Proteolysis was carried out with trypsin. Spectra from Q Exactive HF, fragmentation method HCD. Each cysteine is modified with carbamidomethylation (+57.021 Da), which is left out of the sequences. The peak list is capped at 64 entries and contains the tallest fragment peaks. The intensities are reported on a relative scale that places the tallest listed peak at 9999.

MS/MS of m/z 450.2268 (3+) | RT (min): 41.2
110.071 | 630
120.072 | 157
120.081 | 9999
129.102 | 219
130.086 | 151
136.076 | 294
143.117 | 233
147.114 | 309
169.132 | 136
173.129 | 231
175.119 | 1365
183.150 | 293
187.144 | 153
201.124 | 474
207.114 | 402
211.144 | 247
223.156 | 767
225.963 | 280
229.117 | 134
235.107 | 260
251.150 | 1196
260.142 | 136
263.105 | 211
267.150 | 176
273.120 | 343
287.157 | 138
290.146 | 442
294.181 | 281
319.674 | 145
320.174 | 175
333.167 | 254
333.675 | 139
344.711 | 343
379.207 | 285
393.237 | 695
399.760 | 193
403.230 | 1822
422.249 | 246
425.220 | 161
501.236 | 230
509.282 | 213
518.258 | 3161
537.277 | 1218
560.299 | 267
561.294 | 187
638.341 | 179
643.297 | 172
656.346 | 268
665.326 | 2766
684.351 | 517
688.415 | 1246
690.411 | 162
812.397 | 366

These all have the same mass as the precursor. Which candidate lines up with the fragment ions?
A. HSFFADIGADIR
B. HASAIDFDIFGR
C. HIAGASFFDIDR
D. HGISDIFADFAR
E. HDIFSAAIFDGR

C. b and y ion matches: 2 for A, 2 for B, 11 for C, 2 for D and 1 for E.

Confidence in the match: 99%
Annotated peaks: y1 (175.119), y2 (290.146), y3 (403.230), y4 (518.258), y5 (665.326), y5²⁺ (333.167), y6 (812.397), b2 (251.150), b4 (379.207), b6 (537.277), b7 (684.351), y2-NH3 (273.120), y4-NH3 (501.236), b7-H2O²⁺ (333.675), a2 (223.156), a6 (509.282), internal DI-CO (201.124), internal SF-CO (207.114), internal DI (229.117), internal SF (235.107), internal FD (263.105), immonium H (110.071), immonium F (120.081)